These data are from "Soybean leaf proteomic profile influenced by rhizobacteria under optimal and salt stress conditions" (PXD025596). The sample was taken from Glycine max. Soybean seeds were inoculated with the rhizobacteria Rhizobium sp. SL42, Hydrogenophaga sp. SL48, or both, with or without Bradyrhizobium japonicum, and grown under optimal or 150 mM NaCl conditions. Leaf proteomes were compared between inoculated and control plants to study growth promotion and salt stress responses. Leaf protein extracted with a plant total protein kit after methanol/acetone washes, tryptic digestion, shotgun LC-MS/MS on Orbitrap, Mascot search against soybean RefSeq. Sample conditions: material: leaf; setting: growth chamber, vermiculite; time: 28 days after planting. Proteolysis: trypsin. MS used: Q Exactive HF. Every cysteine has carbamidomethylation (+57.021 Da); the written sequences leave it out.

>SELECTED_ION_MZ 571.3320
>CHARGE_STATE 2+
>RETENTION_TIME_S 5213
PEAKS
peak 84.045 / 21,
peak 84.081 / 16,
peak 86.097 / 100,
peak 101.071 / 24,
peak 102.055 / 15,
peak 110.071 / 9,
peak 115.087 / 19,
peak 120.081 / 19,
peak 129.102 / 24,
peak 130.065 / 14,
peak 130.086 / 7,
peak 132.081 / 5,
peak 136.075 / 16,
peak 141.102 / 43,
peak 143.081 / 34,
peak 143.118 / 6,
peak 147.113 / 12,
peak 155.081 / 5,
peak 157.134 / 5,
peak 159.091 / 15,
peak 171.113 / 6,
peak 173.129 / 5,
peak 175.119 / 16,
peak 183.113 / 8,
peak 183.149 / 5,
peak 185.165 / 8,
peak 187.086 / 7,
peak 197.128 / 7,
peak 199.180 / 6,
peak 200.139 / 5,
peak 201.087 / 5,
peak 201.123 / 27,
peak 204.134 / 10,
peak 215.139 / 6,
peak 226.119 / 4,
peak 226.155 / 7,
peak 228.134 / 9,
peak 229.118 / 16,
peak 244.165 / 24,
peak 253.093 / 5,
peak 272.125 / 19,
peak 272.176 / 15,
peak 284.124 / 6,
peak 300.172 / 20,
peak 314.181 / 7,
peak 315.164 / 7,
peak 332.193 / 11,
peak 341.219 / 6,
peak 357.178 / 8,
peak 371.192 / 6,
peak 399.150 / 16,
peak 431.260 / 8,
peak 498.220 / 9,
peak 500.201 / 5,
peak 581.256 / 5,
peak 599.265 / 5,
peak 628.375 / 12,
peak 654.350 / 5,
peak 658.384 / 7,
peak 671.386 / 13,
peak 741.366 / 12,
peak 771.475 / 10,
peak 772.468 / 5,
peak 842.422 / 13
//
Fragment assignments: y(1) +K 147.11, y(2) +G 204.13, y(3) +Q 332.19, y(4) +V 431.26, y(6) +NL 658.38, y(7) +L 771.48, b(2) +AA 143.08, b(3) +E 272.13, b(4) +V 371.19, y(1)-H2O 129.10, y(1)-NH3 130.09, y(3)-H2O 314.18, y(3)-NH3 315.16, a(2) 115.09, internal LNL 341.22, Imm-E-H2O 84.05, Imm-K-NH3 84.08, Imm-L/I 86.10, Imm-Q 101.07, Imm-E 102.06
Peptide call: AAEVLNLVQGK
Estimated confidence: confident
Modifications: none; Precursor mass error: -0.7 ppm; Bond coverage: 8 of 10; Protein match: Aldehyde dehydrogenase domain-containing protein (ALDH12A3, A0A0R0FAJ6); Residues: 48-58